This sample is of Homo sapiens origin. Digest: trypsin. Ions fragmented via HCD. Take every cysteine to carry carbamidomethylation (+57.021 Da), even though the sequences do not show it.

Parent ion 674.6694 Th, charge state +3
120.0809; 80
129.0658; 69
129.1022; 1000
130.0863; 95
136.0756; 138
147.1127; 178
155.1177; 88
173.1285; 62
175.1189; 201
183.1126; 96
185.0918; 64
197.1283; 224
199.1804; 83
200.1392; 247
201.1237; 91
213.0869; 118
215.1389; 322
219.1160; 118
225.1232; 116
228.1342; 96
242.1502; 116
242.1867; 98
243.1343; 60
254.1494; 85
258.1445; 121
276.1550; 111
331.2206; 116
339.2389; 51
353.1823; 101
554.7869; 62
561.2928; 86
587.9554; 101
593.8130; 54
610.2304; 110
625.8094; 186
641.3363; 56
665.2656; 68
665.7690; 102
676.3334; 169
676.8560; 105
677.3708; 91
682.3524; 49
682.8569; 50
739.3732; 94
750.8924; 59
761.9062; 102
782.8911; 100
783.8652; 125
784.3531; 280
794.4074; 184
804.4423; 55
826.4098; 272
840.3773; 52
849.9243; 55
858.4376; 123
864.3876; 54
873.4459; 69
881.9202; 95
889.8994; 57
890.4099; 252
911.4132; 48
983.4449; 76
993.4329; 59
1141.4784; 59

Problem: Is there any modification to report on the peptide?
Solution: Yes; oxidation on M11.

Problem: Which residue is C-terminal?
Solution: Arginine, i.e. R.

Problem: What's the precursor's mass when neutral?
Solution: In daltons, 2020.986, from (m/z − 1.00728) × 3.

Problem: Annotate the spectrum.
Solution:
175.1189 → y1+
331.2206 → y2+
561.2928 → y10++
625.8094 → y11++
682.3524 → y12++
739.3732 → y13++
782.8911 → y14++
826.4098 → y15++
243.1343 → b2+
593.8130 → y11-CH4SO++
750.8924 → y14-CH4SO++
794.4074 → y15-CH4SO++
881.9202 → y16-NH3++
225.1232 → b2-H2O+
353.1823 → b3-H2O+
215.1389 → a2+
682.8569 → y12++ iso1

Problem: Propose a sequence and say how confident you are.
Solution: EIQSSNLETAM[Oxidation]SVIGDRR (confident, 99%)